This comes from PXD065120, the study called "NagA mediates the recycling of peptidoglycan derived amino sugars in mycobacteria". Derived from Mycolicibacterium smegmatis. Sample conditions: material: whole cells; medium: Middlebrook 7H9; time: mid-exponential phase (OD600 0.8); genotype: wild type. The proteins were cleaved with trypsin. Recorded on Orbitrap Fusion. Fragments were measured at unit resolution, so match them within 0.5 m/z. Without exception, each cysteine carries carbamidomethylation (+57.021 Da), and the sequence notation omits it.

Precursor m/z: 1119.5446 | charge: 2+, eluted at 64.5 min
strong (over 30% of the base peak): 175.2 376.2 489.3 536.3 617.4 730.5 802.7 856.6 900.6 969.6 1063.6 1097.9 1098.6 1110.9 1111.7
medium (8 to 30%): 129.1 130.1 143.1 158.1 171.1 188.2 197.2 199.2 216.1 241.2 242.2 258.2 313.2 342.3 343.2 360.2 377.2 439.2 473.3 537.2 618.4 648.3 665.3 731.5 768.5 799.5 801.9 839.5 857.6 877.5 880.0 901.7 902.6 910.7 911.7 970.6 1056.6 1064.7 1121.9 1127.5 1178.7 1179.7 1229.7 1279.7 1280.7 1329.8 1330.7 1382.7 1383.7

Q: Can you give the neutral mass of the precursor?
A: In daltons, 2237.075, from (m/z − 1.00728) × 2.

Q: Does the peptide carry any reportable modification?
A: No, there is none to report.

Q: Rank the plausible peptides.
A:
- TRYDELMTTAAEGPGATLGQR: 99%

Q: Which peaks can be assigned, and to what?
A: 158.1 is y1-NH3, 175.2 is y1, 241.2 is b2-NH3, 258.2 is b2, 342.3 is y3-H2O, 343.2 is y3-NH3, 360.2 is y3, 473.3 is y4, 536.3 is b4, 537.2 is b4 M+1, 648.3 is b5-NH3, 665.3 is b5, 799.5 is y8, 839.5 is y9-NH3, 856.6 is y9, 857.6 is y9 M+1, 1056.6 is y11, 1110.9 is prec-H2O 2+, 1111.7 is b9, 1127.5 is y12, 1329.8 is y14, 1382.7 is b12, 1383.7 is b12 M+1

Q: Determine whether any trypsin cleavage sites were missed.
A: missed=1; after R2.